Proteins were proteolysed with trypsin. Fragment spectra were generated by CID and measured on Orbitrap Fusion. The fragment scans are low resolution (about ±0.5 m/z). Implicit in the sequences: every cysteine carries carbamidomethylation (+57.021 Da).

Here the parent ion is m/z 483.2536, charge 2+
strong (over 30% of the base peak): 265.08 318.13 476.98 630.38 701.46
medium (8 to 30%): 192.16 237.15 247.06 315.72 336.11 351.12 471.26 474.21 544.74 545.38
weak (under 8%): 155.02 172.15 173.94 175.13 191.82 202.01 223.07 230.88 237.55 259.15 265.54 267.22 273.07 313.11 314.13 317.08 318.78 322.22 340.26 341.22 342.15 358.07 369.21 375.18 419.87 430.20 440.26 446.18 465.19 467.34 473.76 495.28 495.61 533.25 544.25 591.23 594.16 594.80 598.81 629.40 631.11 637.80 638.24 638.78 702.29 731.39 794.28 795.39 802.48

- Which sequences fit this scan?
  YTAPSASIR (prob. 0.99)

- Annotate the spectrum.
  - y1, 175.13
- y3, 375.18
- y4, 446.18
- y5, 533.25
- y6, 630.38
- y6++, 315.72
- y7, 701.46
- y7++, 351.12
- y8, 802.48
- b2, 265.08
- b3, 336.11
- b2-H2O, 247.06
- b3-H2O, 318.13
- a2, 237.15
- p-H2O++, 474.21
- y7 M+1, 702.29

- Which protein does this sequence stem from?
  Nucleoside-diphosphate kinase (AB1Y20_013853, A0AB34IGK2), residues 82 to 90.